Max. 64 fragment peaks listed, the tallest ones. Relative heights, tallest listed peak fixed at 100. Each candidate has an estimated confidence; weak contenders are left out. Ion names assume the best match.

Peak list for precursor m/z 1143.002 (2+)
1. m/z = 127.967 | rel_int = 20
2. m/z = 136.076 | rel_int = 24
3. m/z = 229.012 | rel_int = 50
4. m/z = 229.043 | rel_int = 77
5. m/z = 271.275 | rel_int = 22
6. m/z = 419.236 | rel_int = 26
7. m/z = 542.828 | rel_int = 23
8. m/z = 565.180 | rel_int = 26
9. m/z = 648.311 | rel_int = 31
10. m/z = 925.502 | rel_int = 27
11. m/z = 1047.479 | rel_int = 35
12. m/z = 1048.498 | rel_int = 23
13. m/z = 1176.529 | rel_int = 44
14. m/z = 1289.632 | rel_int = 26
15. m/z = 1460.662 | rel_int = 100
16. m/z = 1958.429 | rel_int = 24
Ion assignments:
  419.236 y3
  648.311 y6
  1047.479 y10
  1176.529 y11
  1289.632 y12
  1460.662 y14
  565.180 b5
Putative IDs:
1. MTC[+57.0215]GDFIGNLEGLNDGGDFPR - 0.90
Modifications: carbamidomethylation on C3
Molecular formula: C96H145N27O34S2
Share of listed intensity explained: 50%
Backbone bonds with an ion: 7 of 20
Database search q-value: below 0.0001
Taxon: Homo sapiens
Neutral mass: 2283.989 Da

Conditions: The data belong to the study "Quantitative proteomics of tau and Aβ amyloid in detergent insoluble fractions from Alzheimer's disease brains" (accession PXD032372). Sample species: Homo sapiens. Conditions of this sample: material: frontal cortex; clinical group: Alzheimer's disease. Cleavage enzyme: trypsin. Measured on Orbitrap Eclipse (HCD).